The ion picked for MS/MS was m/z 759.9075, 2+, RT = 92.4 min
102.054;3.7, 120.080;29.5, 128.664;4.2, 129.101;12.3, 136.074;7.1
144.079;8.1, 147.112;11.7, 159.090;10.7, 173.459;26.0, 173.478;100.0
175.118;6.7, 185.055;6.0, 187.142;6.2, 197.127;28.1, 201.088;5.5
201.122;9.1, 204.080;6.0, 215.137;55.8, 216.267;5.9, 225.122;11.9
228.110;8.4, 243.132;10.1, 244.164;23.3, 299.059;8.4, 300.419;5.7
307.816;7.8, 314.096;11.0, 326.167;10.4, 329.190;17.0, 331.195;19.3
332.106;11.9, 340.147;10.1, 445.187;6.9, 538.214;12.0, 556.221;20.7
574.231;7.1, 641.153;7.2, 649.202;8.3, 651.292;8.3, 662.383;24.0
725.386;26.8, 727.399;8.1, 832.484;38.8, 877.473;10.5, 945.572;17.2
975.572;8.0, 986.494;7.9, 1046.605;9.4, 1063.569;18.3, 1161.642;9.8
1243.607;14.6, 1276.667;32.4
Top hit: EIDDTLAVFALSPK
Confidence: confident
Measured neutral mass: 1517.800 Da
Fragment matches: {"147.112": "y1+", "244.164": "y2+", "331.195": "y3+", "662.383": "y6+", "832.484": "y8+", "945.572": "y9+", "1161.642": "y11+", "1276.667": "y12+", "243.132": "b2+", "574.231": "b5+", "129.101": "y1-H2O+", "225.122": "b2-H2O+", "340.147": "b3-H2O+", "556.221": "b5-H2O+", "102.054": "a1+", "215.137": "a2+", "201.122": "internal LS", "314.096": "internal DDT-H2O", "332.106": "internal DDT", "445.187": "internal IDDT", "120.080": "F immonium"}

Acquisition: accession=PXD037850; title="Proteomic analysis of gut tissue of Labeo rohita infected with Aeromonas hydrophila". Material from Labeo rohita was analysed. Recorded for this sample: material: intestine tissue; treatment: vehicle (PBS injection); time: 48 hours post infection. enzyme=trypsin. Note that the data were acquired on Orbitrap Fusion with HCD fragmentation.